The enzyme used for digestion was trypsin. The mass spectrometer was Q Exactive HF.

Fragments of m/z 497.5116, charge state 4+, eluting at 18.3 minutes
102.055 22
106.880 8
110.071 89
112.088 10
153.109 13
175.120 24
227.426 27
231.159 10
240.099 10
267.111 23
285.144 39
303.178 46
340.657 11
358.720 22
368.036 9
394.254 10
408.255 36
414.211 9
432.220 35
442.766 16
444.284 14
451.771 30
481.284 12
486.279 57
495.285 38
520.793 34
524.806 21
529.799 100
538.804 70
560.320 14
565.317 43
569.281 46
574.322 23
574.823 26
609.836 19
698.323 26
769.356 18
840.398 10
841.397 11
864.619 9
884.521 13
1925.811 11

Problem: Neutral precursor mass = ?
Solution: 1986.017 Da [(m/z − 1.00728) × 4].

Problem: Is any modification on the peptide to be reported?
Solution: Yes, namely an iTRAQ 8-plex tag on the N-terminus.

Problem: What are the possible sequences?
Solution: {"(itraq8)-RPASVSSSAAAEHEQR": "99%"}

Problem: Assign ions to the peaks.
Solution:
175.120 → y1
303.178 → y2
432.220 → y3
569.281 → y4
285.144 → y4(2+)
698.323 → y5
769.356 → y6
840.398 → y7
231.159 → b1(2+)
358.720 → b4(2+)
408.255 → b5(2+)
451.771 → b6(2+)
495.285 → b7(2+)
538.804 → b8(2+)
574.322 → b9(2+)
609.836 → b10(2+)
414.211 → y3-H2O
340.657 → y5-H2O(2+)
884.521 → b6-H2O
442.766 → b6-H2O(2+)
486.279 → b7-H2O(2+)
529.799 → b8-H2O(2+)
565.317 → b9-H2O(2+)
267.111 → internal EH
102.055 → immonium E
110.071 → immonium H
112.088 → immonium R-NH3
574.823 → b9(2+) M+1
841.397 → y7 M+1